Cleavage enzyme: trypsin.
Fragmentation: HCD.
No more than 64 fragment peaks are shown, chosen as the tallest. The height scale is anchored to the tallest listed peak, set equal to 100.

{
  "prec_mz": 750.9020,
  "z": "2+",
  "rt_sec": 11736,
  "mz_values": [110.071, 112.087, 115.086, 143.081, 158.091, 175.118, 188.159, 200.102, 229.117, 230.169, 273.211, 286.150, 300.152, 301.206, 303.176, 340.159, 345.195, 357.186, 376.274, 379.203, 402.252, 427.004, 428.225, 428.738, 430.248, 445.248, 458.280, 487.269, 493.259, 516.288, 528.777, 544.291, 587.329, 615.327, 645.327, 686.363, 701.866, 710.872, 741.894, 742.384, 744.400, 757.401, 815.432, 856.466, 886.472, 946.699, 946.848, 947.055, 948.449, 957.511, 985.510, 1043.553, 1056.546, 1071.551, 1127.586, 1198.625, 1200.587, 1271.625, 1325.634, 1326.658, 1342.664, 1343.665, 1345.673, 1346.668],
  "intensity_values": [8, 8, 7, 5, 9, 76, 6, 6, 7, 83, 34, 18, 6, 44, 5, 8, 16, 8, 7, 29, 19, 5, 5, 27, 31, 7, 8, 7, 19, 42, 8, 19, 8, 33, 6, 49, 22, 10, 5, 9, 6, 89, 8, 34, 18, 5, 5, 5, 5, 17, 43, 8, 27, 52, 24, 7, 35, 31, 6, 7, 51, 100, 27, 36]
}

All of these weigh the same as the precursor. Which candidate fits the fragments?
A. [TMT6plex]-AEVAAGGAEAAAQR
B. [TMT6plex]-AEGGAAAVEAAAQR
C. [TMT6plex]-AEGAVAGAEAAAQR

B, which is [TMT6plex]-AEGGAAAVEAAAQR. b and y ions that find a matching peak: 14 for A, 23 for B and 15 for C.

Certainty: 99%
Fragment ions:
immonium R-17 112.087
internal-AA-28 115.086
internal-AA 143.081
y1-17 158.091
y1 175.118
internal-AQ 200.102
internal-VE 229.117
tag ion 230.169
a1 273.211
y2-17 286.150
internal-AVE 300.152
b1 301.206
y2 303.176
y3-17 357.186
a2 402.252
y4-17 428.225
b2 430.248
y4 445.248
b3 487.269
y5 516.288
b4 544.291
a5 587.329
b5 615.327
y6 645.327
b6 686.363
parent-18^2 741.894
parent-17^2 742.384
y7 744.400
b7 757.401
y8 815.432
b8 856.466
y9 886.472
y10 957.511
b9 985.510
b10 1056.546
y12 1071.551
b11 1127.586
b12 1198.625
y13 1200.587